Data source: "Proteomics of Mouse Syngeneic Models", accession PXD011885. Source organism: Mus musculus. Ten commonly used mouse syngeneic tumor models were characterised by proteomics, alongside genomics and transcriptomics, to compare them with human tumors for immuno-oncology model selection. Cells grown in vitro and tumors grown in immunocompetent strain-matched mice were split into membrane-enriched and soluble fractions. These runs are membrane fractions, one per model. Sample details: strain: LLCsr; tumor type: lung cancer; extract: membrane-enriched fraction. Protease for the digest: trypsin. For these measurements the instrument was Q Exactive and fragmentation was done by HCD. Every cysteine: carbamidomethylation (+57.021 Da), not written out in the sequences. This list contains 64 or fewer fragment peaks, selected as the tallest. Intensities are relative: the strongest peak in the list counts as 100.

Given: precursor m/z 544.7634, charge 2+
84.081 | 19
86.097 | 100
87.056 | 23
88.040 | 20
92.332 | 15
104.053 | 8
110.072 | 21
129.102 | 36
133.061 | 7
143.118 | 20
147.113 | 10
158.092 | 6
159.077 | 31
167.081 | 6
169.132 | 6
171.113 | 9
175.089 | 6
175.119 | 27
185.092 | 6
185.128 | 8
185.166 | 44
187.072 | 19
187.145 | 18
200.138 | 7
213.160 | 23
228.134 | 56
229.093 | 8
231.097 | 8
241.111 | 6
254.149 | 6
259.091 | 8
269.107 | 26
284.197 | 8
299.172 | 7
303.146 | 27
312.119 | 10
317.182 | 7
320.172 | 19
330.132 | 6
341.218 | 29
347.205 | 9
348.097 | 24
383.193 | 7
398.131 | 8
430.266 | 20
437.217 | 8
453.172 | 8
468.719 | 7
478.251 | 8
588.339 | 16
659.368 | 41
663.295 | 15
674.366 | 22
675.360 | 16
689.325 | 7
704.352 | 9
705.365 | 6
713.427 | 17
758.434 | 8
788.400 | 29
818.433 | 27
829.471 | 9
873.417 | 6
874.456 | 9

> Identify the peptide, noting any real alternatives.
DANNMPVTAR
Chance of being right: 0.99

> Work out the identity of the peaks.
87.056 is imm. N, 88.040 is a_1, 104.053 is imm. M, 158.092 is y_1-NH3, 159.077 is a_2, 175.119 is y_1, 187.072 is b_2, 347.205 is y_3, 398.131 is b_4-NH3, 674.366 is y_6

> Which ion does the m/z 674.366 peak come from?
m/z 674.366 = y_6; the last 6 residues (MPVTAR), charge 1+.

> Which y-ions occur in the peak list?
y1, y3 and y6.

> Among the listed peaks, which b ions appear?
b2.

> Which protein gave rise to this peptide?
Peroxiredoxin-6 (Prdx6, Q6A0D0), residues 126 to 135.